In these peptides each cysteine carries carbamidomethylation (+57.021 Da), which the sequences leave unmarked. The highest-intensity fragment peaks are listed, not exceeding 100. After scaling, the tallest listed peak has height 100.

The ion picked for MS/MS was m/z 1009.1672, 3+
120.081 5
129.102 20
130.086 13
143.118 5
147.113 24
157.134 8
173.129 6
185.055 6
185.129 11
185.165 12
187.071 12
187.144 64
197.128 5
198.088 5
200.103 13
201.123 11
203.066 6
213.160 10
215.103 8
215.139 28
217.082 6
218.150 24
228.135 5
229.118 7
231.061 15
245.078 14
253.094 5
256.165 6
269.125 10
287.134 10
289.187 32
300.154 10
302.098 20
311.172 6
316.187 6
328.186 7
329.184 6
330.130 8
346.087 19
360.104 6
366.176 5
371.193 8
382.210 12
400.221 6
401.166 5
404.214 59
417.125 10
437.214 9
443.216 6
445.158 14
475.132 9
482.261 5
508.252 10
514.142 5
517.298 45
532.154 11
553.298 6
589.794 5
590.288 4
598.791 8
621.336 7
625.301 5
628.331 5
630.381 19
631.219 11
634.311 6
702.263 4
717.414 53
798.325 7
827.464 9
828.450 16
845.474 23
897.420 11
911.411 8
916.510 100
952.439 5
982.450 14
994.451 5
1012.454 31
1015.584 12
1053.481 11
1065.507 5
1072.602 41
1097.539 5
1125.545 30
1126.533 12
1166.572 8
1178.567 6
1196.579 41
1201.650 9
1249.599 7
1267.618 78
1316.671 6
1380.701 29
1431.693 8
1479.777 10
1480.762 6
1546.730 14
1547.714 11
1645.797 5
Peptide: TLTDESLHDLAALVDDDEGVAQSIIDAAK 99%
Modifications: none; Monoisotopic mass: 3024.4775 Da; Precursor error: +0.7 ppm; Share of listed intensity explained: 86%; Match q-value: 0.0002
Assigned peaks: 129.102 y(1)-H2O, 130.086 y(1)-NH3, 147.113 y(1), 157.134 internal LA-CO, 185.129 internal LA, 185.165 internal LV-CO, 187.071 internal EG, 187.144 a(2), 197.128 b(2)-H2O, 200.103 internal AQ, 201.123 y(2)-NH3, 203.066 internal DD-CO, 213.160 internal LV, 215.103 internal VD, 215.139 b(2), 217.082 internal TD, 218.150 y(2), 228.135 internal GVA, 229.118 internal DL, 231.061 internal DD, 245.078 internal DE, 253.094 internal HD, 256.165 internal LAA, 269.125 internal AQS-H2O, 287.134 internal AQS, 289.187 y(3), 300.154 internal DLA, 302.098 internal DEG, 311.172 internal QSI-H2O, 316.187 b(3), 328.186 internal LVD, 329.184 internal QSI, 330.130 internal VDD, 346.087 internal DDD, 360.104 internal DDE, 366.176 internal LHD, 371.193 internal DLAA, 400.221 internal AQSI, 401.166 internal DEGV, 404.214 y(4), 417.125 internal DDEG, 437.214 internal HDLA, 443.216 internal LVDD, 445.158 internal VDDD, 475.132 internal DDDE, 517.298 y(5), 589.794 b(11)-H2O²⁺, 598.791 b(11)²⁺, 625.301 b(12)-H2O²⁺, 630.381 y(6), 634.311 b(12)²⁺, 717.414 y(7), 827.464 y(8)-H2O, 828.450 y(8)-NH3, 845.474 y(8), 897.420 b(8), 916.510 y(9), 994.451 b(9)-H2O, 1012.454 b(9), 1015.584 y(10), 1072.602 y(11), 1125.545 b(10), 1178.567 b(11)-H2O, 1196.579 b(11), 1201.650 y(12), 1249.599 b(12)-H2O, 1267.618 b(12), 1316.671 y(13), 1380.701 b(13), 1431.693 y(14), 1479.777 b(14), 1546.730 y(15), 1645.797 y(16)

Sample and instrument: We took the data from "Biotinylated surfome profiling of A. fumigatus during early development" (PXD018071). Material from Aspergillus fumigatus CEA10 was analysed. Sample details: strain: CEA10; extract: SDS buffer extract. Digest: trypsin. Run on Q Exactive HF.